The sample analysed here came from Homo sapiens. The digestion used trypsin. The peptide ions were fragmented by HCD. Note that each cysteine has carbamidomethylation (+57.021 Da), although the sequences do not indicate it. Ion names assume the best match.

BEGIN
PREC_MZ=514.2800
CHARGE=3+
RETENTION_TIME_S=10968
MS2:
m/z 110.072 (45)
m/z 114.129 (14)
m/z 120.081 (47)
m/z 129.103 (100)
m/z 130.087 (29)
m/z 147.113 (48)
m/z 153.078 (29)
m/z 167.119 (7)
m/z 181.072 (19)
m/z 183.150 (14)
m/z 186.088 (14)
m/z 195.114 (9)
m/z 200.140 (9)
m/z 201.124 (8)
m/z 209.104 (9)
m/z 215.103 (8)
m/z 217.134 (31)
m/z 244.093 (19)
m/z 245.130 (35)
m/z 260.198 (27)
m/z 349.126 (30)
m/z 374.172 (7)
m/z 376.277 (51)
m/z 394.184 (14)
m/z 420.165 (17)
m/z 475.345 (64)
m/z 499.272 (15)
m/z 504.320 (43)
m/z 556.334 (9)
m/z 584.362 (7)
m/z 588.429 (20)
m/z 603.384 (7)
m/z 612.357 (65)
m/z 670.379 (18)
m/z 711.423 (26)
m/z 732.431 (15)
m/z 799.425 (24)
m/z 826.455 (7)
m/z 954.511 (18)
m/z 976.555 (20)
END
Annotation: 147.113 y1 +K; 260.198 y2 +L; 504.320 y4 +PF; 603.384 y5 +V; 732.431 y6 +E; 976.555 y8 +PF; 181.072 b1 +[Carbamyl]-H; 129.103 y1-H2O; 130.087 y1-NH3; 349.126 b3-NH3; 420.165 b4-NH3; 153.078 a1; 374.172 int. PFE; 110.072 H immonium; 120.081 F immonium
Possible identities:
* [Carbamyl]-HANAKPFEVPFLK (prob. 0.99)
Formula: C73H109N19O18; Calculated monoisotopic mass: 1539.8198 Da; Error: -1.1 ppm; Matched intensity: 48%; Bonds covered: 7 of 12; From protein: ADP-sugar pyrophosphatase (NUDT5, Q9UKK9); Organism: Homo sapiens; Precursor neutral mass: 1539.818 Da; Stretches of unproven order: A2-K5, P6-F7, P10-F11